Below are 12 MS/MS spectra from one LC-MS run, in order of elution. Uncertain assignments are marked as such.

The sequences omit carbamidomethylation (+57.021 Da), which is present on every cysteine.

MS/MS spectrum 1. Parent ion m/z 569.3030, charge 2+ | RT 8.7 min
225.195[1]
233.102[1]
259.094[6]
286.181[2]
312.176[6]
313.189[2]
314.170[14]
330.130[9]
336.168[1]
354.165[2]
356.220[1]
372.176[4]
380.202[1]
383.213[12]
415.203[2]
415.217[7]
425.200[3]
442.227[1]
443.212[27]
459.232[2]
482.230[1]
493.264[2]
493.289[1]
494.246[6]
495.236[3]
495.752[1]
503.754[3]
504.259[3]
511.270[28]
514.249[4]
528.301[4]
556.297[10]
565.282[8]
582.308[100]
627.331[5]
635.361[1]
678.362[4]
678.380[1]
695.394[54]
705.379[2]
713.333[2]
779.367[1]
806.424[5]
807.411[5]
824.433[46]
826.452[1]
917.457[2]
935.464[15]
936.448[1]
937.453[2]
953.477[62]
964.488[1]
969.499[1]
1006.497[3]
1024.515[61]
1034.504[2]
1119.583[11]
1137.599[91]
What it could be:
* IAEEIAQAHR: confident, 99%
Neutral mass: 1136.591 Da
Fragment assignments:
225.195[1] ?
233.102[1] ?
259.094[6] ?
286.181[2] ?
312.176[6] y2
313.189[2] int(IAQ)
314.170[14] b3
330.130[9] int(AEE)
336.168[1] ?
354.165[2] int(EEI-H2O)
356.220[1] ?
372.176[4] int(EEI)
380.202[1] ?
383.213[12] y3
415.203[2] ?
415.217[7] a4
425.200[3] b4-H2O
442.227[1] int(EIAQ)
443.212[27] b4
459.232[2] ?
482.230[1] ?
493.264[2] y4-H2O
493.289[1] ?
494.246[6] y4-NH3
495.236[3] ?
495.752[1] ?
503.754[3] y9-H2O(2+)
504.259[3] y9-H2O(2+) iso1
511.270[28] y4
514.249[4] ?
528.301[4] a5
556.297[10] b5
565.282[8] y5-NH3
582.308[100] y5
627.331[5] b6
635.361[1] ?
678.362[4] y6-NH3
678.380[1] ?
695.394[54] y6
705.379[2] ?
713.333[2] ?
779.367[1] ?
806.424[5] y7-H2O
807.411[5] y7-NH3
824.433[46] y7
826.452[1] ?
917.457[2] ?
935.464[15] y8-H2O
936.448[1] y8-NH3
937.453[2] ?
953.477[62] y8
964.488[1] ?
969.499[1] ?
1006.497[3] y9-H2O
1024.515[61] y9
1034.504[2] ?
1119.583[11] ?
1137.599[91] precursor

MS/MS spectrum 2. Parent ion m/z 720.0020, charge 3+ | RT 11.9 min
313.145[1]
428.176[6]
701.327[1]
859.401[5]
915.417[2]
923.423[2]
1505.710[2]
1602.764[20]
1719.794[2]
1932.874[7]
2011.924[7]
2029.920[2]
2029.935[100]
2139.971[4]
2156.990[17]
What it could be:
* GAPSQDPASVCYEAHTQAIR: fairly confident, 90%
Neutral mass: 2156.984 Da
Fragment assignments:
313.145[1] b4
428.176[6] int(PSQD)
701.327[1] ?
859.401[5] y15(2+)
915.417[2] ?
923.423[2] y16(2+)
1505.710[2] y13
1602.764[20] y14
1719.794[2] ?
1932.874[7] y17
2011.924[7] y18-H2O
2029.920[2] ?
2029.935[100] y18
2139.971[4] ?
2156.990[17] ?

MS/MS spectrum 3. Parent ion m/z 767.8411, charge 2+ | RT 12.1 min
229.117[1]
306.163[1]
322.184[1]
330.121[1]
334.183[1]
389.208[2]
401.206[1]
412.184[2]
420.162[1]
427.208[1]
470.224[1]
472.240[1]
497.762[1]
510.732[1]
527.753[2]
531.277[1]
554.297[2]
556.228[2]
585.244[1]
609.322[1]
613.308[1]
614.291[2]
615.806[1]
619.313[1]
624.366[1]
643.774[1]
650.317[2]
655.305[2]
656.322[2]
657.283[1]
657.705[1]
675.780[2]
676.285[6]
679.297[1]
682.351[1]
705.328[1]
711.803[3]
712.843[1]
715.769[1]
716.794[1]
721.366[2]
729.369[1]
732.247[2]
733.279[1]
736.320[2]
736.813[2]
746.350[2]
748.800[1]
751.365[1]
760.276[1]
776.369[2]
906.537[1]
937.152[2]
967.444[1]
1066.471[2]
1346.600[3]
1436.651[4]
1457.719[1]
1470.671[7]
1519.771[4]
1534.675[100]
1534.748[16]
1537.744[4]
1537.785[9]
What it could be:
* IAHM[Oxidation]GELTMNDMR: fairly confident, 85%
Neutral mass: 1533.668 Da
Fragment assignments:
229.117[1] ?
306.163[1] y2
322.184[1] b3
330.121[1] ?
334.183[1] ?
389.208[2] ?
401.206[1] ?
412.184[2] ?
420.162[1] ?
427.208[1] ?
470.224[1] ?
472.240[1] ?
497.762[1] ?
510.732[1] ?
527.753[2] ?
531.277[1] ?
554.297[2] ?
556.228[2] ?
585.244[1] ?
609.322[1] ?
613.308[1] ?
614.291[2] ?
615.806[1] ?
619.313[1] ?
624.366[1] ?
643.774[1] ?
650.317[2] ?
655.305[2] ?
656.322[2] ?
657.283[1] ?
657.705[1] ?
675.780[2] y11(2+)
676.285[6] ?
679.297[1] ?
682.351[1] ?
705.328[1] ?
711.803[3] ?
712.843[1] ?
715.769[1] ?
716.794[1] ?
721.366[2] ?
729.369[1] ?
732.247[2] ?
733.279[1] ?
736.320[2] ?
736.813[2] ?
746.350[2] ?
748.800[1] ?
751.365[1] ?
760.276[1] ?
776.369[2] ?
906.537[1] ?
937.152[2] ?
967.444[1] ?
1066.471[2] y9
1346.600[3] ?
1436.651[4] ?
1457.719[1] ?
1470.671[7] ?
1519.771[4] ?
1534.675[100] precursor
1534.748[16] ?
1537.744[4] ?
1537.785[9] ?

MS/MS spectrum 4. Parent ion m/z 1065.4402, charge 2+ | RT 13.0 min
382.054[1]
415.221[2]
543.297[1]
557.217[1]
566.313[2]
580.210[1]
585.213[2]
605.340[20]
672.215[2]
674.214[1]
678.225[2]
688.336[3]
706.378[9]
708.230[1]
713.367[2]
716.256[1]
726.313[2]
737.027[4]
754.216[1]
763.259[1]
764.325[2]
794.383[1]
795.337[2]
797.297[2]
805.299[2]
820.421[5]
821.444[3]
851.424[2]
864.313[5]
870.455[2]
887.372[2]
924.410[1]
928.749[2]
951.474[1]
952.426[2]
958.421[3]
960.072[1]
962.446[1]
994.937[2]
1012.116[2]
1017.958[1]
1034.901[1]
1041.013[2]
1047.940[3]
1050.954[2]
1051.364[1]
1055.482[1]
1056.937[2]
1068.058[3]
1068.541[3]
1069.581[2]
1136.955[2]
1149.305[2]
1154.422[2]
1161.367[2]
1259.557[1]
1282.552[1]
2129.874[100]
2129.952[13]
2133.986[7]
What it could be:
* ADEGTECTDAEMNTPAYVR: fairly confident, 90%
Neutral mass: 2128.866 Da
Fragment assignments:
382.054[1] ?
415.221[2] ?
543.297[1] ?
557.217[1] ?
566.313[2] ?
580.210[1] ?
585.213[2] b6-H2O
605.340[20] y5
672.215[2] ?
674.214[1] ?
678.225[2] ?
688.336[3] ?
706.378[9] y6
708.230[1] ?
713.367[2] ?
716.256[1] ?
726.313[2] ?
737.027[4] ?
754.216[1] ?
763.259[1] b7
764.325[2] y13(2+)
794.383[1] ?
795.337[2] ?
797.297[2] ?
805.299[2] ?
820.421[5] y7
821.444[3] ?
851.424[2] ?
864.313[5] b8
870.455[2] ?
887.372[2] ?
924.410[1] ?
928.749[2] ?
951.474[1] y8
952.426[2] ?
958.421[3] ?
960.072[1] ?
962.446[1] ?
994.937[2] ?
1012.116[2] ?
1017.958[1] ?
1034.901[1] ?
1041.013[2] ?
1047.940[3] ?
1050.954[2] ?
1051.364[1] ?
1055.482[1] ?
1056.937[2] precursor-NH3(2+)
1068.058[3] ?
1068.541[3] ?
1069.581[2] ?
1136.955[2] ?
1149.305[2] ?
1154.422[2] ?
1161.367[2] ?
1259.557[1] ?
1282.552[1] ?
2129.874[100] precursor
2129.952[13] ?
2133.986[7] ?

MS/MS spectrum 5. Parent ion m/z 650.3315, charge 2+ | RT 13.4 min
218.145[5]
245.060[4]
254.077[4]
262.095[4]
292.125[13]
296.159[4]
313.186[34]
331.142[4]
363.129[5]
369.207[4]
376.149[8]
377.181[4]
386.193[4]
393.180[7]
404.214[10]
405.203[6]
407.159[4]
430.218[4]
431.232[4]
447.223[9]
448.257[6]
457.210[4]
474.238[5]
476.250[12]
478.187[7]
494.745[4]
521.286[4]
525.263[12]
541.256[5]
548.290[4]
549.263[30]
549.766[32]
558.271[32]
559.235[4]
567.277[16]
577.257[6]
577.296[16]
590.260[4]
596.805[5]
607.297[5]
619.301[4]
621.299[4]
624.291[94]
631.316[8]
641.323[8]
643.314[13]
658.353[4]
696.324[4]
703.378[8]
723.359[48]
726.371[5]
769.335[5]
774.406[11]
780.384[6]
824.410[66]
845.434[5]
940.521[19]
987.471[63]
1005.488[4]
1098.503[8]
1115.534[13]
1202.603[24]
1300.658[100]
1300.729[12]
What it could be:
* ALQYTVGYGEAK: confident, 99%
Neutral mass: 1298.648 Da
Fragment assignments:
218.145[5] ?
245.060[4] ?
254.077[4] ?
262.095[4] ?
292.125[13] ?
296.159[4] b3-NH3
313.186[34] b3
331.142[4] ?
363.129[5] ?
369.207[4] ?
376.149[8] ?
377.181[4] int(VGYG)
386.193[4] ?
393.180[7] ?
404.214[10] y4
405.203[6] ?
407.159[4] ?
430.218[4] ?
431.232[4] ?
447.223[9] ?
448.257[6] a4
457.210[4] ?
474.238[5] ?
476.250[12] b4
478.187[7] ?
494.745[4] ?
521.286[4] ?
525.263[12] ?
541.256[5] ?
548.290[4] ?
549.263[30] y5-H2O
549.766[32] ?
558.271[32] y10(2+)
559.235[4] ?
567.277[16] y5
577.257[6] ?
577.296[16] b5
590.260[4] ?
596.805[5] ?
607.297[5] ?
619.301[4] ?
621.299[4] ?
624.291[94] y6
631.316[8] ?
641.323[8] precursor-H2O(2+)
643.314[13] ?
658.353[4] b6-H2O
696.324[4] ?
703.378[8] ?
723.359[48] y7
726.371[5] ?
769.335[5] ?
774.406[11] ?
780.384[6] ?
824.410[66] y8
845.434[5] ?
940.521[19] ?
987.471[63] y9
1005.488[4] ?
1098.503[8] y10-NH3
1115.534[13] y10
1202.603[24] ?
1300.658[100] ?
1300.729[12] ?

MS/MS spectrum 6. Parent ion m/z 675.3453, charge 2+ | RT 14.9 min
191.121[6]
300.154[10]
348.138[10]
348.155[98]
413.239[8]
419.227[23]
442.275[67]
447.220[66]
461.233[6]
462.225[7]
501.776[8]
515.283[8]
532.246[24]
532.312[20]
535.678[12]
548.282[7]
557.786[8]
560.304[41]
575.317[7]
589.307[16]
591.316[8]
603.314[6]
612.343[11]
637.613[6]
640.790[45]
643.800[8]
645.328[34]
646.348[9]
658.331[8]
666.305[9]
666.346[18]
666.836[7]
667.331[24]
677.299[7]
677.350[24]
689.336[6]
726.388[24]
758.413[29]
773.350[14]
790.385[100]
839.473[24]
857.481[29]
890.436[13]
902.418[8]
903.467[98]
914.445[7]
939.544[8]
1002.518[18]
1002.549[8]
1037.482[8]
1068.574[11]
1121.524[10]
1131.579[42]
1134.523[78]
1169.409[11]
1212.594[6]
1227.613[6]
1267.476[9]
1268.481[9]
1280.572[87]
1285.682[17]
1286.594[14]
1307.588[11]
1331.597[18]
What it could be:
* FAEVLNSM[Oxidation]PAVR: confident, 99%
Neutral mass: 1348.676 Da
Fragment assignments:
191.121[6] a2
300.154[10] int(AEV)
348.138[10] ?
348.155[98] b3
413.239[8] int(AEVL)
419.227[23] a4
442.275[67] y4
447.220[66] b4
461.233[6] ?
462.225[7] ?
501.776[8] y9(2+)
515.283[8] ?
532.246[24] ?
532.312[20] a5
535.678[12] ?
548.282[7] ?
557.786[8] y10-NH3(2+)
560.304[41] b5
575.317[7] ?
589.307[16] y5
591.316[8] ?
603.314[6] ?
612.343[11] y6-CH4SO
637.613[6] ?
640.790[45] ?
643.800[8] ?
645.328[34] ?
646.348[9] ?
658.331[8] y6-H2O
666.305[9] ?
666.346[18] precursor-H2O(2+)
666.836[7] precursor-NH3(2+)
667.331[24] ?
677.299[7] ?
677.350[24] ?
689.336[6] ?
726.388[24] y7-CH4SO
758.413[29] ?
773.350[14] y7-NH3
790.385[100] y7
839.473[24] y8-CH4SO
857.481[29] ?
890.436[13] ?
902.418[8] ?
903.467[98] y8
914.445[7] ?
939.544[8] ?
1002.518[18] ?
1002.549[8] y9
1037.482[8] ?
1068.574[11] ?
1121.524[10] ?
1131.579[42] y10
1134.523[78] ?
1169.409[11] ?
1212.594[6] ?
1227.613[6] ?
1267.476[9] ?
1268.481[9] ?
1280.572[87] ?
1285.682[17] ?
1286.594[14] ?
1307.588[11] ?
1331.597[18] ?

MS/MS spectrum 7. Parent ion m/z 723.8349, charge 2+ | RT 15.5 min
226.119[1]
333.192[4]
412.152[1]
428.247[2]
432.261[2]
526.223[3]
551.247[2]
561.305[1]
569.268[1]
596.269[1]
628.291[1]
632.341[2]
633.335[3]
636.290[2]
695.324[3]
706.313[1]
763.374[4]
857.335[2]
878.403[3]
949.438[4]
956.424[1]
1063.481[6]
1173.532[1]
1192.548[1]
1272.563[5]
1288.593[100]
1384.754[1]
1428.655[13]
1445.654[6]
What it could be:
* GTPQNADMAEVWK: confident, 99%
Neutral mass: 1445.655 Da
Fragment assignments:
226.119[1] int(PQ)
333.192[4] y2
412.152[1] ?
428.247[2] ?
432.261[2] y3
526.223[3] int(PQNAD)
551.247[2] b6-H2O
561.305[1] y4
569.268[1] b6
596.269[1] y10(2+)
628.291[1] ?
632.341[2] y5
633.335[3] ?
636.290[2] y11-NH3(2+)
695.324[3] y12(2+)
706.313[1] ?
763.374[4] y6
857.335[2] ?
878.403[3] y7
949.438[4] y8
956.424[1] ?
1063.481[6] y9
1173.532[1] y10-H2O
1192.548[1] ?
1272.563[5] ?
1288.593[100] y11
1384.754[1] ?
1428.655[13] ?
1445.654[6] ?

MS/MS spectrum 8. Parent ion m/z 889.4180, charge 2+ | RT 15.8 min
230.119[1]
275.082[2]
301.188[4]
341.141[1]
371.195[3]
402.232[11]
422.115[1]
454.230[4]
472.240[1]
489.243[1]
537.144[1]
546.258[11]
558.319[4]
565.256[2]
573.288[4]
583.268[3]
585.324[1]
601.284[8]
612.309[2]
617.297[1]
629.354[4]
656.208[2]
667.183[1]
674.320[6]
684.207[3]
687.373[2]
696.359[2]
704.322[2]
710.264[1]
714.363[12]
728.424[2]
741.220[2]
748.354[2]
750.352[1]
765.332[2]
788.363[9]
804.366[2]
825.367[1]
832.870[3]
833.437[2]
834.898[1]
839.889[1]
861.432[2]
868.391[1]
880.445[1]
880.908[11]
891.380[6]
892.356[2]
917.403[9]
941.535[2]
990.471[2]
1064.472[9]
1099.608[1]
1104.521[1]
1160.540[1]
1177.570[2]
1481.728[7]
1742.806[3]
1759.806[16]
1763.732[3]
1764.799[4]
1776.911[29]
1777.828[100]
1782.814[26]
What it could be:
* IGEATEIFENGAGNEAR: confident, 99%
Neutral mass: 1776.821 Da
Fragment assignments:
230.119[1] ?
275.082[2] ?
301.188[4] ?
341.141[1] ?
371.195[3] b4
402.232[11] ?
422.115[1] ?
454.230[4] b5-H2O
472.240[1] b5
489.243[1] y4
537.144[1] ?
546.258[11] y5
558.319[4] ?
565.256[2] ?
573.288[4] a6
583.268[3] b6-H2O
585.324[1] ?
601.284[8] b6
612.309[2] ?
617.297[1] y6
629.354[4] ?
656.208[2] ?
667.183[1] ?
674.320[6] y7
684.207[3] ?
687.373[2] ?
696.359[2] b7-H2O
704.322[2] y13(2+)
710.264[1] ?
714.363[12] b7
728.424[2] ?
741.220[2] ?
748.354[2] ?
750.352[1] ?
765.332[2] ?
788.363[9] y8
804.366[2] y15(2+)
825.367[1] ?
832.870[3] y16(2+)
833.437[2] a8
834.898[1] ?
839.889[1] ?
861.432[2] b8
868.391[1] ?
880.445[1] ?
880.908[11] precursor-NH3(2+)
891.380[6] ?
892.356[2] ?
917.403[9] y9
941.535[2] ?
990.471[2] b9
1064.472[9] y10
1099.608[1] ?
1104.521[1] b10
1160.540[1] y11-NH3
1177.570[2] y11
1481.728[7] ?
1742.806[3] ?
1759.806[16] ?
1763.732[3] ?
1764.799[4] ?
1776.911[29] ?
1777.828[100] precursor
1782.814[26] ?

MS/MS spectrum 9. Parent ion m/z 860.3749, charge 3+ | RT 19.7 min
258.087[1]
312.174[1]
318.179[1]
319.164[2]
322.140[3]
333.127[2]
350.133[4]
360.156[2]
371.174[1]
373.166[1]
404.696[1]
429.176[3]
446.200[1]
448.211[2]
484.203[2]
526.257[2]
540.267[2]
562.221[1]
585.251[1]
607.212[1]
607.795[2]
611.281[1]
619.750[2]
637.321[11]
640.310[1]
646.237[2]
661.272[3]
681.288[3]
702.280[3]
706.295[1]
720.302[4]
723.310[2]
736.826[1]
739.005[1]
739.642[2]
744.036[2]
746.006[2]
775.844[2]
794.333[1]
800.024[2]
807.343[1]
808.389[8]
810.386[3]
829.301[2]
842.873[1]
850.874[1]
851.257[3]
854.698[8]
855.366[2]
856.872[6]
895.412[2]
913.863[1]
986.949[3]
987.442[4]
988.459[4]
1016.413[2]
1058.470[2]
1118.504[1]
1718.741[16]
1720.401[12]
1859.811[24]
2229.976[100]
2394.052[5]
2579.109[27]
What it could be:
* EGYPCIFYGDYYGVSGNPPMHR: tentative, 50%
* EGYPCLFYGDYYGVSGNPPMHR: tentative, 50%
I/L variants: identical fragment masses.
Neutral mass: 2578.103 Da
Fragment assignments (top candidate):
258.087[1] int(PC)
312.174[1] y2
318.179[1] ?
319.164[2] y5(2+)
322.140[3] a3
333.127[2] ?
350.133[4] b3
360.156[2] ?
371.174[1] int(PCI)
373.166[1] ?
404.696[1] y7(2+)
429.176[3] b4-H2O
446.200[1] ?
448.211[2] y8(2+)
484.203[2] ?
526.257[2] y10(2+)
540.267[2] y4
562.221[1] ?
585.251[1] ?
607.212[1] b5
607.795[2] y11(2+)
611.281[1] ?
619.750[2] ?
637.321[11] y5
640.310[1] ?
646.237[2] ?
661.272[3] ?
681.288[3] ?
702.280[3] b6-H2O
706.295[1] ?
720.302[4] b6
723.310[2] ?
736.826[1] ?
739.005[1] ?
739.642[2] ?
744.036[2] ?
746.006[2] ?
775.844[2] ?
794.333[1] ?
800.024[2] ?
807.343[1] ?
808.389[8] y7
810.386[3] ?
829.301[2] ?
842.873[1] ?
850.874[1] ?
851.257[3] ?
854.698[8] precursor-NH3(3+)
855.366[2] ?
856.872[6] y15(2+)
895.412[2] y8
913.863[1] ?
986.949[3] y17(2+)
987.442[4] y17(2+) iso1
988.459[4] ?
1016.413[2] ?
1058.470[2] ?
1118.504[1] ?
1718.741[16] ?
1720.401[12] ?
1859.811[24] y16
2229.976[100] y19
2394.052[5] ?
2579.109[27] precursor

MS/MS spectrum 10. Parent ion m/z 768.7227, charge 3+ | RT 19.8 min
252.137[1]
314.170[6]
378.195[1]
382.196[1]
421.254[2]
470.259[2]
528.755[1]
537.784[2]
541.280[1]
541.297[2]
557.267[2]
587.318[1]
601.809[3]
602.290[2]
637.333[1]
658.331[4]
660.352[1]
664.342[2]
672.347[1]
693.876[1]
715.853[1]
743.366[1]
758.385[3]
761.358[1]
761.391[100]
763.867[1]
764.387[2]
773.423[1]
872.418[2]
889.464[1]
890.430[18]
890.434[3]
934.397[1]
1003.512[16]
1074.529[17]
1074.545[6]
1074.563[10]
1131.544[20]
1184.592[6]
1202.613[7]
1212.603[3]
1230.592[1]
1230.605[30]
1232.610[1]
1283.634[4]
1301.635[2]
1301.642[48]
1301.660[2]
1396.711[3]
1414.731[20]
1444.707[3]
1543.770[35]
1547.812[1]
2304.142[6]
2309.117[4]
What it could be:
* GYRPVSIDDAGVALEPAGDFVR: confident, 99%
Neutral mass: 2303.146 Da
Fragment assignments:
252.137[1] ?
314.170[6] int(ALE)
378.195[1] ?
382.196[1] ?
421.254[2] y3
470.259[2] ?
528.755[1] b10-H2O(2+)
537.784[2] y10(2+)
541.280[1] ?
541.297[2] ?
557.267[2] b11-H2O(2+)
587.318[1] y11(2+)
601.809[3] ?
602.290[2] ?
637.333[1] ?
658.331[4] ?
660.352[1] b6
664.342[2] y6
672.347[1] ?
693.876[1] ?
715.853[1] ?
743.366[1] ?
758.385[3] ?
761.358[1] ?
761.391[100] y7
763.867[1] b15-NH3(2+)
764.387[2] ?
773.423[1] b7
872.418[2] y8-H2O
889.464[1] ?
890.430[18] ?
890.434[3] y8
934.397[1] ?
1003.512[16] y9
1074.529[17] b10
1074.545[6] ?
1074.563[10] y10
1131.544[20] b11
1184.592[6] ?
1202.613[7] a12
1212.603[3] b12-H2O
1230.592[1] ?
1230.605[30] b12
1232.610[1] ?
1283.634[4] b13-H2O
1301.635[2] ?
1301.642[48] b13
1301.660[2] y13
1396.711[3] b14-H2O
1414.731[20] b14
1444.707[3] ?
1543.770[35] b15
1547.812[1] ?
2304.142[6] precursor
2309.117[4] ?

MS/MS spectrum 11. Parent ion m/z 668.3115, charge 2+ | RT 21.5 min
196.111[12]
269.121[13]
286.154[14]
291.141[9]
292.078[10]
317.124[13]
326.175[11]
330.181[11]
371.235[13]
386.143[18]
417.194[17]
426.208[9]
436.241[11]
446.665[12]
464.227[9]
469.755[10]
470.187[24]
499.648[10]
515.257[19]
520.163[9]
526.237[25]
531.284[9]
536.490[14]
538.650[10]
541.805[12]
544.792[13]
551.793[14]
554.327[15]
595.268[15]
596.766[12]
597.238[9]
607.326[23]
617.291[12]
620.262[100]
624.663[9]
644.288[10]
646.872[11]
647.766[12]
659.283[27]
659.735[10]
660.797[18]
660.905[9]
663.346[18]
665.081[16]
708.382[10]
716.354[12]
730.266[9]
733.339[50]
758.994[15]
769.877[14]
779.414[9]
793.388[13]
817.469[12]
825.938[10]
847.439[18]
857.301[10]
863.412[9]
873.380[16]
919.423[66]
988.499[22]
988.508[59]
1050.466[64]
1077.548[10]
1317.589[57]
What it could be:
* WVMWLNTDDR: fairly confident, 90%
Neutral mass: 1334.608 Da
Fragment assignments:
196.111[12] ?
269.121[13] ?
286.154[14] b2
291.141[9] ?
292.078[10] ?
317.124[13] ?
326.175[11] ?
330.181[11] ?
371.235[13] ?
386.143[18] ?
417.194[17] b3
426.208[9] ?
436.241[11] ?
446.665[12] ?
464.227[9] ?
469.755[10] ?
470.187[24] ?
499.648[10] ?
515.257[19] int(WLNT)
520.163[9] ?
526.237[25] ?
531.284[9] ?
536.490[14] ?
538.650[10] ?
541.805[12] ?
544.792[13] ?
551.793[14] ?
554.327[15] ?
595.268[15] ?
596.766[12] ?
597.238[9] ?
607.326[23] ?
617.291[12] ?
620.262[100] y5
624.663[9] ?
644.288[10] ?
646.872[11] ?
647.766[12] ?
659.283[27] ?
659.735[10] ?
660.797[18] ?
660.905[9] ?
663.346[18] ?
665.081[16] ?
708.382[10] ?
716.354[12] b5
730.266[9] ?
733.339[50] y6
758.994[15] ?
769.877[14] ?
779.414[9] ?
793.388[13] ?
817.469[12] ?
825.938[10] ?
847.439[18] ?
857.301[10] ?
863.412[9] ?
873.380[16] ?
919.423[66] y7
988.499[22] ?
988.508[59] ?
1050.466[64] y8
1077.548[10] ?
1317.589[57] ?

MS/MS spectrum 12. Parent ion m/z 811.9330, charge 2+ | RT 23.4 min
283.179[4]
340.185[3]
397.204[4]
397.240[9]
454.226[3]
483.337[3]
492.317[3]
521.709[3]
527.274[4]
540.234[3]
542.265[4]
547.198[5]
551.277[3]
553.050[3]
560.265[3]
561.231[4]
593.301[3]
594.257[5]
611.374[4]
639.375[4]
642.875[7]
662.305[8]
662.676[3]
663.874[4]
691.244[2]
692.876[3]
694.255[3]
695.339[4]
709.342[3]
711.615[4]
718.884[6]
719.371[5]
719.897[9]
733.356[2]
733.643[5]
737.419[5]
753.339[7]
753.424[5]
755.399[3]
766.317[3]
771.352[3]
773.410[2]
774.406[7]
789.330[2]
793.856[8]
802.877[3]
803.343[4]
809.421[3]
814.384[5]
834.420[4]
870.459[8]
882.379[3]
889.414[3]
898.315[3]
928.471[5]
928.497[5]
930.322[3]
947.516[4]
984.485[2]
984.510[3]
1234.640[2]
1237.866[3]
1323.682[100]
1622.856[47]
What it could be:
* VSLPIEGGPPPWAFR: confident, 99%
Neutral mass: 1621.851 Da
Fragment assignments:
283.179[4] ?
340.185[3] int(PIE)
397.204[4] int(PIEG)
397.240[9] b4
454.226[3] int(PIEGG)
483.337[3] ?
492.317[3] b5-H2O
521.709[3] ?
527.274[4] ?
540.234[3] ?
542.265[4] ?
547.198[5] ?
551.277[3] ?
553.050[3] ?
560.265[3] ?
561.231[4] ?
593.301[3] ?
594.257[5] ?
611.374[4] a6
639.375[4] b6
642.875[7] ?
662.305[8] ?
662.676[3] ?
663.874[4] ?
691.244[2] ?
692.876[3] ?
694.255[3] ?
695.339[4] ?
709.342[3] ?
711.615[4] ?
718.884[6] y13(2+)
719.371[5] ?
719.897[9] ?
733.356[2] ?
733.643[5] ?
737.419[5] ?
753.339[7] ?
753.424[5] b8
755.399[3] ?
766.317[3] ?
771.352[3] ?
773.410[2] y6
774.406[7] ?
789.330[2] ?
793.856[8] ?
802.877[3] ?
803.343[4] ?
809.421[3] ?
814.384[5] ?
834.420[4] ?
870.459[8] y7
882.379[3] ?
889.414[3] ?
898.315[3] ?
928.471[5] ?
928.497[5] ?
930.322[3] ?
947.516[4] b10
984.485[2] ?
984.510[3] y9
1234.640[2] ?
1237.866[3] ?
1323.682[100] y12
1622.856[47] precursor

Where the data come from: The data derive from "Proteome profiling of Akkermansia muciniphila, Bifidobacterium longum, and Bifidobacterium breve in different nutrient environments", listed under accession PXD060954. The analysed material came from Akkermansia muciniphila ATCC BAA-835. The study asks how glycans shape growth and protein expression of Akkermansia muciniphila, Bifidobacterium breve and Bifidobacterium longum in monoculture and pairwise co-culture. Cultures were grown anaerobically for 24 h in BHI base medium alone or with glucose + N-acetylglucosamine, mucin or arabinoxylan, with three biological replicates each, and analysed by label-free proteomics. Conditions of this sample: strain: ATCC BAA-835; treatment: monoculture; medium: BHI base medium; material: cell pellet; time: 24 h. Proteins were subjected to digestion with trypsin. The instrument used was timsTOF Pro.